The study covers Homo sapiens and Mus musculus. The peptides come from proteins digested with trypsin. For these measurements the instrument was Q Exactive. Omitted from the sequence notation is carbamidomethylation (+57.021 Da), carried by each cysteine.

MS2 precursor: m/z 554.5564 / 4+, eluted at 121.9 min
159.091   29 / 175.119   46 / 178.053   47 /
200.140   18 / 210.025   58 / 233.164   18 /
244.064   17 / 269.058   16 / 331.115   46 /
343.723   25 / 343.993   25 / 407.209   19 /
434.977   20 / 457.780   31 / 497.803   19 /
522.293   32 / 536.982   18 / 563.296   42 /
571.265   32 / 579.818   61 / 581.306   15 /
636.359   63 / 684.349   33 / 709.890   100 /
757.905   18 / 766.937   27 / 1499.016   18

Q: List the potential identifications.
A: KNAPCILFIDEIDAVGRKR (99%)

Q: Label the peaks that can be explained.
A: 175.119 = y1, 343.723 = y6++, 457.780 = y8++, 579.818 = y10++, 636.359 = y11++, 709.890 = y12++, 571.265 = b5, 684.349 = b6

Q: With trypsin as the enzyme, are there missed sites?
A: The missed-cleavage count is 3, with no cut after K1, R17 and K18.

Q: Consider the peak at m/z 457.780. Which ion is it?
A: The ion at m/z 457.780 is y8++, corresponding to the last 8 residues (IDAVGRKR), charge 2+.

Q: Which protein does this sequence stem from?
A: Mitochondrial inner membrane m-AAA protease component AFG3L2 (AFG3L2, Q9Y4W6, Homo sapiens), residues 398 to 416 (not unique: other genes encoding it, 1).